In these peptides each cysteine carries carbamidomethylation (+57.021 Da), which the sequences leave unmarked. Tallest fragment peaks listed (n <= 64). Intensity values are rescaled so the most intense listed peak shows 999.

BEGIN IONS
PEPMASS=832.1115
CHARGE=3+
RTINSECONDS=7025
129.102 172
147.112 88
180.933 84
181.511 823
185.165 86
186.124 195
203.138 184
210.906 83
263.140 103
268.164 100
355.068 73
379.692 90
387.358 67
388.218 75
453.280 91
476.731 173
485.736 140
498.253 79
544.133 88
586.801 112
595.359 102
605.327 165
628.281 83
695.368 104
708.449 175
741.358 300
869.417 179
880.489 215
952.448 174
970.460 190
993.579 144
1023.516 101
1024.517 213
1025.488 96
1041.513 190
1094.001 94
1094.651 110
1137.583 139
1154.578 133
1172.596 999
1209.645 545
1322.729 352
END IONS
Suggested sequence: GKPAVAALGDLTDLPTYEHIQTAL
Posterior probability: 90%
Chemical formula: C112H180N28O36
Theoretical neutral mass: 2493.3115 Da
Bond coverage: 9 of 23
Organism: Homo sapiens
Observed mass: 2493.313 Da
Cleavage: one end was not made by the enzyme
Order not shown by the fragments: G1-K2, P3-V5, G9-D10, T12-D13, P15-T22, A23-L24
Ion assignments: 186.124 [b2], 203.138 [y2], 268.164 [int(PAV)], 453.280 [b5], 586.801 [y10²⁺], 595.359 [b7], 605.327 [b13²⁺], 708.449 [b8], 741.358 [int(PTYEHI)], 880.489 [b10], 993.579 [b11], 1023.516 [b20-NH3²⁺], 1137.583 [b22-H2O²⁺], 1154.578 [y10-H2O], 1172.596 [y10], 1209.645 [b13], 1322.729 [b14]

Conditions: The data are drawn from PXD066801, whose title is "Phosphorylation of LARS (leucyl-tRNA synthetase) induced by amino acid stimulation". Species: Homo sapiens. The study asks which post-translational modifications leucyl-tRNA synthetase (LARS) acquires when cells are stimulated with amino acids, linked to its lysosomal, mTORC1-activating role. FLAG-tagged LARS expressed in HEK293T cells was affinity-purified after 24 h amino acid starvation or after 1 h amino acid restimulation, and the LARS gel band was analysed for phosphorylation. Sample conditions: strain: HEK293T; material: cells; genotype: overexpression of FLAG-tagged LARS; extract: anti-FLAG affinity purification, in-gel digest of LARS band. The peptides result from digestion with trypsin. Recorded on Orbitrap Eclipse.